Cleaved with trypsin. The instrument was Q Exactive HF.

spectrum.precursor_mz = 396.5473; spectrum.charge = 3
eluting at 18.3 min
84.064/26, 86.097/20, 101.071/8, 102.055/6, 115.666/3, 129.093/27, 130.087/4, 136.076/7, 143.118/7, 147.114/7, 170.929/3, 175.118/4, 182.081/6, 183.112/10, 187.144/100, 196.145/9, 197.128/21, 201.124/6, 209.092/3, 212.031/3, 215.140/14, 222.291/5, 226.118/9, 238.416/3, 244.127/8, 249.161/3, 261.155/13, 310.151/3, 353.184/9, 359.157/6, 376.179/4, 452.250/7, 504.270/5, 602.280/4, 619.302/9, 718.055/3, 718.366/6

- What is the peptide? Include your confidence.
  QIEVVDKDNK (prob. 0.99)

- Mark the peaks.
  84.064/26 none, 86.097/20 L/I immonium, 101.071/8 a1, 102.055/6 E immonium, 115.666/3 none, 129.093/27 none, 130.087/4 y1-17, 136.076/7 none, 143.118/7 none, 147.114/7 y1, 170.929/3 none, 175.118/4 none, 182.081/6 none, 183.112/10 none, 187.144/100 none, 196.145/9 none, 197.128/21 none, 201.124/6 none, 209.092/3 none, 212.031/3 none, 215.140/14 none, 222.291/5 none, 226.118/9 none, 238.416/3 none, 244.127/8 y2-17, 249.161/3 none, 261.155/13 y2, 310.151/3 y5(2+), 353.184/9 b3-18, 359.157/6 y3-17, 376.179/4 y3, 452.250/7 b4-18, 504.270/5 y4, 602.280/4 y5-17, 619.302/9 y5, 718.055/3 none, 718.366/6 y6

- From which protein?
  Branched-chain amino acid ABC transporter, amino acid-binding protein (livJ, A0A0H2ZLW7, Streptococcus pneumoniae), residues 81 to 90.

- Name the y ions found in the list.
  y1, y2, y3, y4, y5 and y6.

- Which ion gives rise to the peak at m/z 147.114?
  m/z 147.114 is y1: the last residue (K), charge 1+.